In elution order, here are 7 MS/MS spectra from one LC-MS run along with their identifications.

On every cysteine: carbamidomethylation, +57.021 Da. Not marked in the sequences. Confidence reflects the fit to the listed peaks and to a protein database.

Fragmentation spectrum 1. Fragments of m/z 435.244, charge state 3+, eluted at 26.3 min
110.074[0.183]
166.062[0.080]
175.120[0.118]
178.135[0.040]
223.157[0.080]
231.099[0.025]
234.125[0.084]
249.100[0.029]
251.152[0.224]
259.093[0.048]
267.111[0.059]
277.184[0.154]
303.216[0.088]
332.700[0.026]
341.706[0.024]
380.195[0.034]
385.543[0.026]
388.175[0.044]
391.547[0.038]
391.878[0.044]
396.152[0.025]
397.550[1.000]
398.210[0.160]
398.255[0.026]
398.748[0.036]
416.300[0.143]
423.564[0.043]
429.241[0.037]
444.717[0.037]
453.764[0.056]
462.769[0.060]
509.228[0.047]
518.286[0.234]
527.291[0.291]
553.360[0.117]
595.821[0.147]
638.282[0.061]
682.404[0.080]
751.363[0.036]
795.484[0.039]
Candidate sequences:
- LHEEIEHLKR (secure, 99%)
Molecular formula: C57H94N18O17 | Monoisotopic mass: 1302.7044 Da | Residues the ladder does not order: none
Annotated peaks:
imm. H	110.07
y1+	175.12
a2+	223.16
EE-CO internal	231.10
HE-H2O internal	249.10
b2+	251.15
EE internal	259.09
HE internal	267.11
y4++	277.18
y2+	303.22
y5-H2O++	332.70
y5++	341.71
b3+	380.20
HEE internal	396.15
y9+++	397.55
y3+	416.30
precursor-H2O+++	429.24
b7++	444.72
y7-H2O++	453.76
y7++	462.77
y8-H2O++	518.29
y8++	527.29
y4+	553.36
y9++	595.82
y5+	682.40
b6+	751.36
y6+	795.48

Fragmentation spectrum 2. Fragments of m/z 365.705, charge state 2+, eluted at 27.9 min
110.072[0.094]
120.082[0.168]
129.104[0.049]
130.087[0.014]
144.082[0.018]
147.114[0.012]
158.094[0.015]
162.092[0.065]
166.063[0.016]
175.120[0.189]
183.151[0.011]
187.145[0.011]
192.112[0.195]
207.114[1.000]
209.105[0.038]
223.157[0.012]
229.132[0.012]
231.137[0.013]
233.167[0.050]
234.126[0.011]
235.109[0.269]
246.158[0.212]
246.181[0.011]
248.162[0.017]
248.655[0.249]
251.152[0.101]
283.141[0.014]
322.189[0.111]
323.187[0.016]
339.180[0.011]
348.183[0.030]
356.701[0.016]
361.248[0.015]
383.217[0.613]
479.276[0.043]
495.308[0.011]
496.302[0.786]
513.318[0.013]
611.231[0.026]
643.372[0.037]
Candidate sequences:
- SFLHAR (secure, 99%)
Molecular formula: C33H51N11O8 | Monoisotopic mass: 729.3922 Da | Residues the ladder does not order: none
Annotated peaks:
imm. H	110.07
imm. F	120.08
y1-NH3+	158.09
y1+	175.12
a2+	207.11
HA internal	209.11
LH-CO internal	223.16
y2-NH3+	229.13
b4-H2O++	234.13
b2+	235.11
y2+	246.16
y4++	248.66
LH internal	251.15
y5++	322.19
precursor-H2O++	356.70
y3+	383.22
y4-NH3+	479.28
y4+	496.30
y5+	643.37

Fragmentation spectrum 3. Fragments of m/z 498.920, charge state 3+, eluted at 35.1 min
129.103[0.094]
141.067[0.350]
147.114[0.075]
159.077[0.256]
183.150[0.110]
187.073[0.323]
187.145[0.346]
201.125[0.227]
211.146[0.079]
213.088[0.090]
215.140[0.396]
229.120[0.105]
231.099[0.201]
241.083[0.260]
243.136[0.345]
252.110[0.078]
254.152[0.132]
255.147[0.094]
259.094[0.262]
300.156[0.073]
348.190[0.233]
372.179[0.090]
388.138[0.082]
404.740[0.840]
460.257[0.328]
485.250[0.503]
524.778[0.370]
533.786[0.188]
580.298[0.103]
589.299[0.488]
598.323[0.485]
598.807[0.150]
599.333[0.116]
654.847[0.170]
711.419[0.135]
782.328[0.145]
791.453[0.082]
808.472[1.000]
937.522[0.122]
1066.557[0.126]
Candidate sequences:
- ADLEEEPLLHNSK (secure, 99%)
Molecular formula: C64H103N17O24 | Monoisotopic mass: 1493.7362 Da | Residues the ladder does not order: A1-D2, N11-S12
Annotated peaks:
y1-H2O+	129.10
y1+	147.11
a2+	159.08
PL-CO internal	183.15
b2+	187.07
DL-CO internal	201.13
PL internal	211.15
LE-CO internal	215.14
DL internal	229.12
EE-CO internal	231.10
EE-H2O internal	241.08
LE internal	243.14
HN internal	252.11
EE internal	259.09
b3+	300.16
y3+	348.19
LEE internal	372.18
EEE internal	388.14
y7++	404.74
y8-H2O++	460.26
y4+	485.25
y9-H2O++	524.78
y9++	533.79
y10-H2O++	589.30
y11++	654.85
y6+	711.42
y7-NH3+	791.45
y7+	808.47
y8+	937.52
y9+	1066.56

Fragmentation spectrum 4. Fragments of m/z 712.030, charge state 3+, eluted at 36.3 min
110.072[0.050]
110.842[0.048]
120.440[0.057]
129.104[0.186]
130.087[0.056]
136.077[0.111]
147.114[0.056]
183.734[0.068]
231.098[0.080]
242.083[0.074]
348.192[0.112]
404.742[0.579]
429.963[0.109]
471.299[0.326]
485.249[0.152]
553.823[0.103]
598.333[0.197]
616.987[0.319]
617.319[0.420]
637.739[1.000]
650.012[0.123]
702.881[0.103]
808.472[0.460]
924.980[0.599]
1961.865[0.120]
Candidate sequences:
- ADVPQ(+0.98)KADLEEEPLLHNSK (probable, 90%)
Molecular formula: C92H148N24O34 | Monoisotopic mass: 2133.0590 Da | Residues the ladder does not order: A1-D2, P4-E12, P13-L14, N17-S18
Annotated peaks:
imm. H	110.07
y1-H2O+	129.10
y1-NH3+	130.09
y1+	147.11
y3+	348.19
y7++	404.74
y4+	485.25
y5+	598.33
y16+++	616.99
y16+++ 13C	617.32
y17+++	650.01
y7+	808.47
y16++	924.98

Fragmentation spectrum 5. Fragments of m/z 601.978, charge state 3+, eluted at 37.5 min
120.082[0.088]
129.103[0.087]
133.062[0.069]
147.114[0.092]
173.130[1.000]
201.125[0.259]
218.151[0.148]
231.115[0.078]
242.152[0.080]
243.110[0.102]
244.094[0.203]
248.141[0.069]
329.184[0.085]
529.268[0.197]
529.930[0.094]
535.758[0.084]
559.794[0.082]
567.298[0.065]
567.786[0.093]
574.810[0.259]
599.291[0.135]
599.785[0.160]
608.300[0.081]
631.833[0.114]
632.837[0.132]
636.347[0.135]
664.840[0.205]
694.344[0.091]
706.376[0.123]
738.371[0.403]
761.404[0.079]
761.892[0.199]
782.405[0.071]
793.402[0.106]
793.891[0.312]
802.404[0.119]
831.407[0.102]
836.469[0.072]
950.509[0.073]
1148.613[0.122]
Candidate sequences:
- SLQFLQQQHSEM(+15.99)LAK (secure, 99%)
Molecular formula: C78H126N22O25S | Monoisotopic mass: 1802.8985 Da | Residues the ladder does not order: S1-L2, S10-L13
Annotated peaks:
imm. F	120.08
y1-H2O+	129.10
y1+	147.11
a2+	173.13
b2+	201.13
y2+	218.15
LQ internal	242.15
b3+	329.18
y9-NH3++	535.76
y10-H2O++	599.29
y10-NH3++	599.79
y10++	608.30
y11-CH4SO++	632.84
y11++	664.84
y6+	694.34
y12-CH4SO++	706.38
y12++	738.37
y13-H2O++	793.40
b13++	793.89
y13++	802.40
y7+	831.41

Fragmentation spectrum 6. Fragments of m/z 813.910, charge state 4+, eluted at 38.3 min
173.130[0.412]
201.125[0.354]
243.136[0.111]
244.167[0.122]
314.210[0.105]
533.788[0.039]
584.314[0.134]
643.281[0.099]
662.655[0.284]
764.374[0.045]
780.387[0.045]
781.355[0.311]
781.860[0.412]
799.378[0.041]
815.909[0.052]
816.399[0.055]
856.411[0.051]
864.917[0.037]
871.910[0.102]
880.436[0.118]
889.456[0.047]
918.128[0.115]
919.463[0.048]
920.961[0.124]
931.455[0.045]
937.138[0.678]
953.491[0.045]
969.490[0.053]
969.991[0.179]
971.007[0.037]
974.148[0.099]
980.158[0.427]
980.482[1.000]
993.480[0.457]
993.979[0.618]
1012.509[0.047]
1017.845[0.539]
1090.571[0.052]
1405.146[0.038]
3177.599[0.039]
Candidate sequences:
- SLLEGSQRPQAVPEEASFPRDQEATHFPK with an M+1 precursor (probable, 90%)
Molecular formula: C142H219N41O47 | Monoisotopic mass: 3250.6007 Da | Residues the ladder does not order: S1-L2, S6-A11, P13-E14, S17-P19, D21-F27, P28-K29
Annotated peaks:
a2+	173.13
b2+	201.13
LE internal	243.14
y2+	244.17
b3+	314.21
b11++	584.31
y17+++	662.66
y13++	780.39
y14++	815.91
y15-NH3++	871.91
y15++	880.44
y24+++	918.13
y25+++	937.14
y26+++	980.16
y17++	993.48
y17++ 13C	993.98
b19++	1012.51
y27+++	1017.85
b20++	1090.57

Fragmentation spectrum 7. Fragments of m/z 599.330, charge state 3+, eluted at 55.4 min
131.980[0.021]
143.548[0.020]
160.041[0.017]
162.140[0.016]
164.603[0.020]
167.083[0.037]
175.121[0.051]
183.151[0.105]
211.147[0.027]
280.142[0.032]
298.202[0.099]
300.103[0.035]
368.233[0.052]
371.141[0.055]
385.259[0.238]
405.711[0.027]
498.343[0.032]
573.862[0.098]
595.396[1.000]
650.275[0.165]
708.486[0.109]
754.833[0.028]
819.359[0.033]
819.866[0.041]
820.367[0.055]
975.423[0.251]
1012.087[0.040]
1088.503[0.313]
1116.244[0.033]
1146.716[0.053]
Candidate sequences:
- (-17.03)-QMGAAAHPPMILPLPLR (secure, 99%)
Molecular formula: C82H134N22O19S2 | Monoisotopic mass: 1794.9637 Da | Residues the ladder does not order: Q1-G3, A5-H7, P8-M10, P15-L16
Annotated peaks:
y1+	175.12
LP-CO internal	183.15
LP internal	211.15
AAH internal	280.14
y5++	298.20
b3+	300.10
y3-NH3+	368.23
b4+	371.14
y3+	385.26
y4+	498.34
y10++	573.86
y5+	595.40
b7+	650.28
y6+	708.49
b10+	975.42
b11+	1088.50
y10+	1146.72

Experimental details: The sample derives from Homo sapiens. Enzymatic digestion was performed using trypsin. Dissociation method: HCD.